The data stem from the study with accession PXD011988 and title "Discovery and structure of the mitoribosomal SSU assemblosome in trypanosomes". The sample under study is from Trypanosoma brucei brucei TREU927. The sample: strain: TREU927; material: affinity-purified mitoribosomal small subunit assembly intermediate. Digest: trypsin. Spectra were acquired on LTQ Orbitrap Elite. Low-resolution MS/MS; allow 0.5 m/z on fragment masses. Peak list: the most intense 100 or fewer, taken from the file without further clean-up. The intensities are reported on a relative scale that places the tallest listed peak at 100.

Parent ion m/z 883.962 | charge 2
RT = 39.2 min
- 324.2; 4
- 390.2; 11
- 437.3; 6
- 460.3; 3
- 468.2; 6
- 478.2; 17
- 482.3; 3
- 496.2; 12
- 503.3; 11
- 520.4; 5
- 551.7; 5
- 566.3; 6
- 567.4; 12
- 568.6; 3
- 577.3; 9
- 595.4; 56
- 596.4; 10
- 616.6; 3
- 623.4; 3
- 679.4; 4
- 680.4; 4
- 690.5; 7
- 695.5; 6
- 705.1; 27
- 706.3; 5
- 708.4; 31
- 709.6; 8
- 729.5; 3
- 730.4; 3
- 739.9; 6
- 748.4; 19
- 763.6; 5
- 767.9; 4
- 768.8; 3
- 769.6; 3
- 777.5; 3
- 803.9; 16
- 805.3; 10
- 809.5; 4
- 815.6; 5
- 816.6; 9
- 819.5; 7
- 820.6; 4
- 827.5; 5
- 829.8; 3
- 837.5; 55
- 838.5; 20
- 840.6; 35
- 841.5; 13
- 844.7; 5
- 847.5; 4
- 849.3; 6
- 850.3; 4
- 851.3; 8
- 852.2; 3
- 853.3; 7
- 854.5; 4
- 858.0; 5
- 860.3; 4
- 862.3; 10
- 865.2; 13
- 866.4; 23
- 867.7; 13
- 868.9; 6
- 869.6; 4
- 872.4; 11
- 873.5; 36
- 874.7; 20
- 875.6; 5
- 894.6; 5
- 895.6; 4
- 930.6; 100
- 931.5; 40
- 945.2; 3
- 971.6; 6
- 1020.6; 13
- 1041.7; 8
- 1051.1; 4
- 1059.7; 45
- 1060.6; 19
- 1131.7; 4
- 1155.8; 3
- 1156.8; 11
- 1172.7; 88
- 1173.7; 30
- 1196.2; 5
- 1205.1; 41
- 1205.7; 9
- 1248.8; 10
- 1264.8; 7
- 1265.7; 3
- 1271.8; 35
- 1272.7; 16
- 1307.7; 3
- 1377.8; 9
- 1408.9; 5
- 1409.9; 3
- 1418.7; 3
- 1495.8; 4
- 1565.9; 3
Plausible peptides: {"SAISHVLEGPC[Carbamidomethyl]ILSQR": "99%"}
Modified residues: carbamidomethylation on C11; Elemental formula: C75H127N23O24S; Backbone bonds with an ion: 12 of 15; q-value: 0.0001; Protein match: Uncharacterized protein (Tb07.8P12.850, Q57TZ8); Protein's organism: Trypanosoma brucei; Observed mass: 1765.909 Da; Order not fixed by the main ion series: P10-C11, S14-R16
Peaks accounted for: 390.2 -> y3; 503.3 -> y4; 616.6 -> y5; 873.5 -> y7; 930.6 -> y8; 1059.7 -> y9; 1172.7 -> y10; 1271.8 -> y11; 1408.9 -> y12; 705.1 -> y12^2+; 1495.8 -> y13; 748.4 -> y13^2+; 805.3 -> y14^2+; 840.6 -> y15^2+; 496.2 -> b5; 595.4 -> b6; 708.4 -> b7; 837.5 -> b8; 894.6 -> b9; 1264.8 -> b12; 1377.8 -> b13; 1041.7 -> y9-H2O; 478.2 -> b5-H2O; 577.3 -> b6-H2O; 690.5 -> b7-H2O; 819.5 -> b8-H2O; 468.2 -> a5; 567.4 -> a6; 809.5 -> a8; 596.4 -> b6 13C; 709.6 -> b7 13C; 820.6 -> b8-H2O 13C; 838.5 -> b8 13C; 874.7 -> y7 13C; 895.6 -> b9 13C; 931.5 -> y8 13C; 1060.6 -> y9 13C; 1173.7 -> y10 13C; 1265.7 -> b12 13C; 1272.7 -> y11 13C; 1409.9 -> y12 13C